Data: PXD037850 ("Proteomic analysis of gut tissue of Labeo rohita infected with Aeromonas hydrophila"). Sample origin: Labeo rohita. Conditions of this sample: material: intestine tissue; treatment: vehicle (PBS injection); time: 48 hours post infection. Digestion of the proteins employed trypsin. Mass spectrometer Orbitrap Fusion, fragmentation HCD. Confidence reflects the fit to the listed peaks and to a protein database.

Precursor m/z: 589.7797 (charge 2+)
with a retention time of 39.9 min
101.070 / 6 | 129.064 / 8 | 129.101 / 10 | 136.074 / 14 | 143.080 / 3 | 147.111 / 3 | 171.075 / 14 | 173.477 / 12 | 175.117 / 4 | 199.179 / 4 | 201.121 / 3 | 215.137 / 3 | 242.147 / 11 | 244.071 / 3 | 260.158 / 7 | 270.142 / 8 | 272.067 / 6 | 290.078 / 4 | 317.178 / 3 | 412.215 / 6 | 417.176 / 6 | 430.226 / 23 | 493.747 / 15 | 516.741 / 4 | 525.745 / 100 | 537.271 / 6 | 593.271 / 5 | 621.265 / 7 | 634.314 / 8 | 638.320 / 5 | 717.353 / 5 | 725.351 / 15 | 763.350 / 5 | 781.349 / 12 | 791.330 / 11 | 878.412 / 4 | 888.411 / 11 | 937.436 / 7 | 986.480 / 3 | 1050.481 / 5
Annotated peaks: 147.11 y(1) +K | 260.16 y(2) +P[Oxidation] | 317.18 y(3) +G | 430.23 y(4) +P[Oxidation] | 634.31 y(6) +GF | 781.35 y(7) +M[Oxidation] | 937.44 y(9) +GV | 1050.48 y(10) +P[Oxidation] | 525.75 y(10) 2+ | 129.06 b(2) +GA | 129.10 y(1)-H2O | 242.15 y(2)-H2O | 412.22 y(4)-H2O | 717.35 y(7)-CH4SO | 986.48 y(10)-CH4SO | 493.75 y(10)-CH4SO 2+ | 101.07 a(2) | 143.08 int(P[Oxidation]G-CO) | 171.08 int(P[Oxidation]G) | 270.14 int(P[Oxidation]GV) | 417.18 int(P[Oxidation]GVM[Oxidation]) | 621.27 int(P[Oxidation]GVM[Oxidation]GF)
Best hit: GAP[Oxidation]GVM[Oxidation]GFP[Oxidation]GP[Oxidation]K (0.90)
Mass error: +0.9 ppm
Share of listed intensity explained: 69%
Cleavages seen: 8 of 11
Measured neutral mass: 1177.545 Da
Residues whose order the peaks leave open: G1-A2, G4-V5, G7-F8